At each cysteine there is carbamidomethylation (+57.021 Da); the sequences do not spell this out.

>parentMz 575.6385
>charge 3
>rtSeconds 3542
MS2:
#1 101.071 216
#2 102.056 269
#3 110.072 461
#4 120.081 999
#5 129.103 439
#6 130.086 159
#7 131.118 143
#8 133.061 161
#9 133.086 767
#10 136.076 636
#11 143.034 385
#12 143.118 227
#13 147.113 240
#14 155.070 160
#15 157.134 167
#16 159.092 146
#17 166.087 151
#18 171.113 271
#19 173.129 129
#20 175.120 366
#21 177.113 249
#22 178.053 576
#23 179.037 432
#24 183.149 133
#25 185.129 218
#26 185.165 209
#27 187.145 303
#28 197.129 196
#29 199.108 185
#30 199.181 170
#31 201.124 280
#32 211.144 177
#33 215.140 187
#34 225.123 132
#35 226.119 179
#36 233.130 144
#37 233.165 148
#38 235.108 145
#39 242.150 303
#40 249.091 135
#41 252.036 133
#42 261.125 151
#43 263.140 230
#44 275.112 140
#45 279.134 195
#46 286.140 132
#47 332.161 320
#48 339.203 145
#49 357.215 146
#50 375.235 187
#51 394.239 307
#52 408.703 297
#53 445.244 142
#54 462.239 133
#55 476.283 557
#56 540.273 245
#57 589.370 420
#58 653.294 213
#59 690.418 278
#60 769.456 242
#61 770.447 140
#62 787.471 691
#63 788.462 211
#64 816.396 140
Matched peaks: 175.12 y1 +R, 375.24 y3 +IS, 476.28 y4 +T, 589.37 y5 +L, 690.42 y6 +T, 787.47 y7 +P, 394.24 y7++, 242.15 b2 +IQ, 653.29 b5 +YTM(ox), 769.46 y7-H2O, 770.45 y7-NH3, 225.12 b2-NH3, 286.14 internal IGD, 101.07 imm Q, 136.08 imm Y
Sequences that fit:
#1 IQYTM(ox)IGDPTLTISR, confident, 99%
Elemental formula: C75H125N19O25S
Calculated mass: 1723.8815 Da
Precursor error: +7.1 ppm
Share of listed intensity explained: 29%
Bonds covered: 8 of 14
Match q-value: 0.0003
Precursor neutral mass: 1723.894 Da

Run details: The digestion used trypsin. Acquisition details: instrument Q Exactive, fragmentation HCD.